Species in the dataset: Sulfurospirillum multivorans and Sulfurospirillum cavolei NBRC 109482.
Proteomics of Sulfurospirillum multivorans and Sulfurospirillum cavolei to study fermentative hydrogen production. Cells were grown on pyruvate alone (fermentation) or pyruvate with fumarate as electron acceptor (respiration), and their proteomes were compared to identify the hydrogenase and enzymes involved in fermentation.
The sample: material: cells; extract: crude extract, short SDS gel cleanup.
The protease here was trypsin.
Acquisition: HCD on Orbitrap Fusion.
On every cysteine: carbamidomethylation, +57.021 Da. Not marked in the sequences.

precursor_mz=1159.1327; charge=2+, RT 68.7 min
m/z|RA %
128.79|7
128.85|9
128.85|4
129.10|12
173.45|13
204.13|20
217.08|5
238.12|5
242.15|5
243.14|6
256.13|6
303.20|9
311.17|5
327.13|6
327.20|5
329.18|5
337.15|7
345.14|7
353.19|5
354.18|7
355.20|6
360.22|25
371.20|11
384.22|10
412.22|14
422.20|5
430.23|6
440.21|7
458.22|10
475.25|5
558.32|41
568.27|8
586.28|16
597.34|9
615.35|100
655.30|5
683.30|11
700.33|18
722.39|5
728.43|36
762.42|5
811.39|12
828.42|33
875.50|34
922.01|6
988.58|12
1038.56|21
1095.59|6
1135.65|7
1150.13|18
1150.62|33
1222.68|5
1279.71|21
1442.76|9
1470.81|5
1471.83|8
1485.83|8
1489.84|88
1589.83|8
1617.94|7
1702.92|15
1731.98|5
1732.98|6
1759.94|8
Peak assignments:
m/z 204.13: y2
m/z 303.20: y3
m/z 360.22: y4
m/z 558.32: y6
m/z 615.35: y7
m/z 728.43: y8
m/z 875.50: y9
m/z 988.58: y10
m/z 1135.65: y11
m/z 1222.68: y12
m/z 1279.71: y13
m/z 1489.84: y15
m/z 1617.94: y16
m/z 1731.98: y17
m/z 242.15: b3
m/z 329.18: b4
m/z 458.22: b5
m/z 586.28: b6
m/z 700.33: b7
m/z 828.42: b8
m/z 1038.56: b10
m/z 1095.59: b11
m/z 1442.76: b14
m/z 1589.83: b15
m/z 1702.92: b16
m/z 1759.94: b17
m/z 129.10: y1-H2O
m/z 597.34: y7-H2O
m/z 1471.83: y15-H2O
m/z 922.01: y18-NH3++
m/z 311.17: b4-H2O
m/z 440.21: b5-H2O
m/z 568.27: b6-H2O
m/z 683.30: b7-NH3
m/z 811.39: b8-NH3
m/z 430.23: a5
m/z 1150.13: prec-H2O++
m/z 1150.62: prec-NH3++
m/z 217.08: int SE
m/z 238.12: int GPT-H2O
m/z 243.14: int NK
m/z 256.13: int GPT
m/z 327.13: int SEQ-H2O
m/z 345.14: int SEQ
m/z 355.20: int PIGS
m/z 371.20: int QNK
m/z 412.22: int PTGVG
m/z 1732.98: y17 13C
Rank 1: AGLSEQNKPIGSFLFLGPTGVGK (99%)
Precursor error: +1.3 ppm
Backbone bonds with an ion: 17 of 22
Measured neutral mass: 2316.251 Da
Residues whose order the peaks leave open: A1-L3, P9-I10, P18-T19, G22-K23